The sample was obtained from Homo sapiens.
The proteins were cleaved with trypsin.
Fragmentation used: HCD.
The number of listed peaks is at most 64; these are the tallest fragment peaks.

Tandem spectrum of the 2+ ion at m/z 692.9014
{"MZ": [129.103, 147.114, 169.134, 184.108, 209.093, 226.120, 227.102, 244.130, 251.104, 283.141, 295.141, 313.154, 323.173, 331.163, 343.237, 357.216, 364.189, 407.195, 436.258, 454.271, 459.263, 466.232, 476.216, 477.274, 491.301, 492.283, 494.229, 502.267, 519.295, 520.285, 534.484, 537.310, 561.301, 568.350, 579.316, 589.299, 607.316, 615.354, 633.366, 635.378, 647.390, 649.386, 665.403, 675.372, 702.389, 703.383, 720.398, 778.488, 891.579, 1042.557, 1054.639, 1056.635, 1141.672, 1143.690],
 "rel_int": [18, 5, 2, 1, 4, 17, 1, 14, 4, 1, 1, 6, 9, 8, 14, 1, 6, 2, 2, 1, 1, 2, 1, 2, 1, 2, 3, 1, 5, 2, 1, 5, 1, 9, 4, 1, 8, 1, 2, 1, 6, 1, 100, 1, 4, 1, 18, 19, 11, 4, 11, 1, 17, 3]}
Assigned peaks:
m/z 147.114: y1
m/z 343.237: y3
m/z 568.350: y5
m/z 665.403: y6
m/z 778.488: y7
m/z 891.579: y8
m/z 1054.639: y9
m/z 1141.672: y10
m/z 244.130: b2
m/z 331.163: b3
m/z 494.229: b4
m/z 607.316: b5
m/z 720.398: b6
m/z 1042.557: b9
m/z 129.103: y1-H2O
m/z 454.271: y4-NH3
m/z 226.120: b2-H2O
m/z 227.102: b2-NH3
m/z 313.154: b3-H2O
m/z 476.216: b4-H2O
m/z 589.299: b5-H2O
m/z 702.389: b6-H2O
m/z 466.232: a4
m/z 579.316: a5
m/z 251.104: internal-SY
m/z 323.173: internal-PPQ
m/z 364.189: internal-SYL
m/z 436.258: internal-LPPQ
m/z 477.274: internal-SYLL
m/z 492.283: internal-KSYL
m/z 519.295: internal-PPQPV
Top hit: DKSYLLPPQPVK (prob. 99%)
Modified residues: none; Calculated monoisotopic mass: 1383.7762 Da; From protein: Calcipressin-3 (RCAN3, Q9UKA8); Measured neutral mass: 1383.788 Da; Residues the ladder does not order: D1-K2, P8-Q9, P10-V11